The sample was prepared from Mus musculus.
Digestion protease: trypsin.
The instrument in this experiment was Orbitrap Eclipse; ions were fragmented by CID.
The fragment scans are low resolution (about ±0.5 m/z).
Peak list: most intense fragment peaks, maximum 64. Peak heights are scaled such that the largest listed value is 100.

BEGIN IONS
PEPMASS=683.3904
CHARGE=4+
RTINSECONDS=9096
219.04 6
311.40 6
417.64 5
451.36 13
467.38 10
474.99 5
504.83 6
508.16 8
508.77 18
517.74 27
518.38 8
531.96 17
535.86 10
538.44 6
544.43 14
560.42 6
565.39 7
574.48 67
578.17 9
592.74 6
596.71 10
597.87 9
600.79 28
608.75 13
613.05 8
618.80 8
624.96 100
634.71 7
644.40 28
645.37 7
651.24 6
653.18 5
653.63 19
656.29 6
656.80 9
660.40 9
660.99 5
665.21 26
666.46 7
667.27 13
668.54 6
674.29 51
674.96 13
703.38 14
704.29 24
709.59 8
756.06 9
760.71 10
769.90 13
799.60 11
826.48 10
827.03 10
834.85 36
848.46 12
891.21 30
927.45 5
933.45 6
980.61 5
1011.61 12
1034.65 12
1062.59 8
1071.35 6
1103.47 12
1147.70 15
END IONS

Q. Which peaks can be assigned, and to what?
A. y1 +K[+304.2071] = 451.36 | y2 +G = 508.77 | y4 +SN = 709.59 | y9²⁺ = 653.63 | b5 = 834.85 | b13²⁺ = 891.21 | b17-H2O²⁺ = 1103.47

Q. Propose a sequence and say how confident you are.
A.
* [+304.2071]-TVTDLVEYSIIIEQLSNGK[+304.2071], probability 0.99

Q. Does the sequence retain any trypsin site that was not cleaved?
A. None.

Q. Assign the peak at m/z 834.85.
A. m/z 834.85 is labelled b5, which refers to the first 5 residues (TVTDL), charge 1+.

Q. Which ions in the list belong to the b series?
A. b5 and b13.

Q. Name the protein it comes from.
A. Dolichyl-diphosphooligosaccharide--protein glycosyltransferase 48 kDa subunit (Ddost, O54734), residues 311 to 329.